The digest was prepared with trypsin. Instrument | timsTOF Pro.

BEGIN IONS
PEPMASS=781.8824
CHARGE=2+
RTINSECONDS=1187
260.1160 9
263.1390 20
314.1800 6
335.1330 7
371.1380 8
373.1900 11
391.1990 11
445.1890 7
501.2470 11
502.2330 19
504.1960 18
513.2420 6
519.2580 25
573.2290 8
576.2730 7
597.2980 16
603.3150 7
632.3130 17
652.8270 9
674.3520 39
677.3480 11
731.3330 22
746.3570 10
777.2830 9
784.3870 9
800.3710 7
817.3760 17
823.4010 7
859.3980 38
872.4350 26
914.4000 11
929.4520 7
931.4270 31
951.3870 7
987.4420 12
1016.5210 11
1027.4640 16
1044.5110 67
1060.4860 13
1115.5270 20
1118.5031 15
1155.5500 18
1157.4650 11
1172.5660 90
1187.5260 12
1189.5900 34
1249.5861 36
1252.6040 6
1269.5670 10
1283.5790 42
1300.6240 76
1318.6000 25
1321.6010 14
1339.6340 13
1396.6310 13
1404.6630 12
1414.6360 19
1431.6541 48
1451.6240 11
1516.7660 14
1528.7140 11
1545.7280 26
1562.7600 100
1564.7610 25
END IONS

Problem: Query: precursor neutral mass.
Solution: Multiplying (m/z − 1.00728) by 2 gives a neutral mass of 1561.750 Da.

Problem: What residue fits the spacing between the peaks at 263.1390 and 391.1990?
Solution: The residue mass of glutamine (Q) is 128.0586, which matches the gap of 128.0600.

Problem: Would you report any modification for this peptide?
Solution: No modifications to list.

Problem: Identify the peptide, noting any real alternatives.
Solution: GQKPGEGYNIQQML
ID confidence: high, 99%

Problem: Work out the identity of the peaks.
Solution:
- p, 1562.7600
- b11, 1172.5660
- b12, 1300.6240
- b10, 1044.5110
- b13, 1431.6541
- b12-NH3, 1283.5790
- y11, 1249.5861
- b9, 931.4270
- y4, 519.2580
- y2, 263.1390
- b13-NH3, 1414.6360
- y4-NH3, 502.2330
- b11-NH3, 1155.5500
- b8, 817.3760
- b6, 597.2980
- b10-NH3, 1027.4640
- b9-NH3, 914.4000
- y3, 391.1990
- y3-H2O, 373.1900
- y4-H2O, 501.2470
- internal GYN, 335.1330
- b3, 314.1800

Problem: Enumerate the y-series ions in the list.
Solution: y2, y3, y4 and y11.

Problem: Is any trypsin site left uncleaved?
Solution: Zero missed sites.

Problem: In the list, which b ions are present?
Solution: b3, b6, b8, b9, b10, b11, b12 and b13.

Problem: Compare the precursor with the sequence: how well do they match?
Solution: From the calculated m/z, 781.8852, an error of -3.6 ppm follows.